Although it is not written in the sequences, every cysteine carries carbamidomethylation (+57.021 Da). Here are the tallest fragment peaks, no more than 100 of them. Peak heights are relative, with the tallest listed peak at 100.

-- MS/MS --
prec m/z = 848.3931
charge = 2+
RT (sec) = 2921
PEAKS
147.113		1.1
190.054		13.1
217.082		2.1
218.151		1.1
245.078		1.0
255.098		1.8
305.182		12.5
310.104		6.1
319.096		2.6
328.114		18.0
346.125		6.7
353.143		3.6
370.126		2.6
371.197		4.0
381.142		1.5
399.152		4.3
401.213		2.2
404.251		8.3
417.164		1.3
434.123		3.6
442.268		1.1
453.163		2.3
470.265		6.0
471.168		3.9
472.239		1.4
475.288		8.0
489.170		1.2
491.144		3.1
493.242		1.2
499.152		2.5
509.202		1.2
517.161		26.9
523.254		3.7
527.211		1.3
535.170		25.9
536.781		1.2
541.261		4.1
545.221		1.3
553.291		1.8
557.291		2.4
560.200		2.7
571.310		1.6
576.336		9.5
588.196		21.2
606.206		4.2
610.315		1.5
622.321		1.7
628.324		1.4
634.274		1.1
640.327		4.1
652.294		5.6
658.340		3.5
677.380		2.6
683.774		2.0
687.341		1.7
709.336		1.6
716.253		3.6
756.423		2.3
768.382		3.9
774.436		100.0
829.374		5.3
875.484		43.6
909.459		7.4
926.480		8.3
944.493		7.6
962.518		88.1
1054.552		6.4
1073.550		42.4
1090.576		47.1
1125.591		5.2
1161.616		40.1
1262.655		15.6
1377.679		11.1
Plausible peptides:
1. [Acetyl]-M[Oxidation]EDTAQSTPTTAVSAK | 0.99
Chemical formula: C68H114N18O30S
Matched intensity: 81%
Backbone bonds with an ion: 15 of 15
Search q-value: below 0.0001
Protein: Putative transmembrane protein (BN1205_050940, B9QR10)
Residues: 1-16
Order taken from the database: none
Assignments:
mz,ion
774.436,y8
962.518,y10
1090.576,y11
875.484,y9
1073.550,y11-17
1161.616,y12
517.161,b4-18
535.170,b4
588.196,b5-18
328.114,internal EDT-18
1262.655,y13
190.054,b1
305.182,y3
1377.679,y14
576.336,y6
404.251,y4
475.288,y5
346.125,internal EDT
606.206,b5
716.253,b6-18
434.123,b3
319.096,b2
370.126,b3-64
677.380,y7
557.291,internal PTTAVS
756.423,y8-18
217.082,internal DT
255.098,b2-64
417.164,internal EDTA
536.781,y11-18(2+)
218.151,y2
147.113,y1
245.078,internal ED

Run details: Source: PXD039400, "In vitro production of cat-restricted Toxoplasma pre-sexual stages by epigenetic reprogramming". The study covers Homo sapiens and Toxoplasma gondii RH. Experimental condition: strain: RH AP2XII-1 mAID / AP2XI-2 mAID; material: infected human foreskin fibroblast cells; genotype: AP2XII-1 and AP2XI-2 conditional double knockdown (auxin-inducible degron); treatment: indole-3-acetic acid (AP2 depletion); time: 48 h; medium: DMEM with 10% fetal bovine serum. Peptides were produced with trypsin as the protease. Instrument | Q Exactive HF.